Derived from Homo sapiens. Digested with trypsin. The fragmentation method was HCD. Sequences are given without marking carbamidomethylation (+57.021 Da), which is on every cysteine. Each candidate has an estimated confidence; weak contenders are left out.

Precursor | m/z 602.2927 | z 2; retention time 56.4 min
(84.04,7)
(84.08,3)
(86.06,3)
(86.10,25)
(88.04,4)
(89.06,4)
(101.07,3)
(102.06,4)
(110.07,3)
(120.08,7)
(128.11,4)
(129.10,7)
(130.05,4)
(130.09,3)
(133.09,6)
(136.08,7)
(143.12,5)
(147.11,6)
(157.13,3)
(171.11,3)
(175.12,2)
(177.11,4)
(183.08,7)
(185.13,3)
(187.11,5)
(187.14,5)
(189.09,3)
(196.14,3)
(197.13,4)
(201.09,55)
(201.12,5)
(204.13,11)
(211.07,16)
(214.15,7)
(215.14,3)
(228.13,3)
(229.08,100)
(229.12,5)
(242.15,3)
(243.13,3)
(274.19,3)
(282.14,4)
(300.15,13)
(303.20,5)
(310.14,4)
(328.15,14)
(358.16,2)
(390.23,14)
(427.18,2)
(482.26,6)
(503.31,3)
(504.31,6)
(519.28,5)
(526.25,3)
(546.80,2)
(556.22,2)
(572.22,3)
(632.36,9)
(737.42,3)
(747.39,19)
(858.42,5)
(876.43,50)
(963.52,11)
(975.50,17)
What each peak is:
y1 147.11
y2 204.13
y3 303.20
y4 390.23
y5 519.28
y6 632.36
y7 747.39
y8 876.43
y9 975.50
b2 229.08
b3 328.15
b5 572.22
y1-H2O 129.10
y1-NH3 130.09
y2-NH3 187.11
y8-H2O 858.42
b2-H2O 211.07
b3-H2O 310.14
a1 130.05
a2 201.09
a3 300.15
int(AV-CO) 143.12
int(AV) 171.11
int(VE-CO) 201.12
int(LE-CO) 215.14
int(VE) 229.12
int(LE) 243.13
int(EDL) 358.16
imm(E-H2O) 84.04
imm(K-NH3) 84.08
imm(L/I) 86.10
imm(D) 88.04
imm(E) 102.06
Proposed sequence: [Acetyl]-DAVEDLESVGK (prob. 99%)
PTMs: acetylation on the N-terminus; Molecular formula: C50H82N12O22; Theoretical neutral mass: 1202.5667 Da; Precursor mass error: +3.5 ppm; Intensity explained: 77%; Source protein: Dermcidin (DCD, P81605); Species: Homo sapiens; Measured neutral mass: 1202.571 Da; Residues the ladder does not order: D1-A2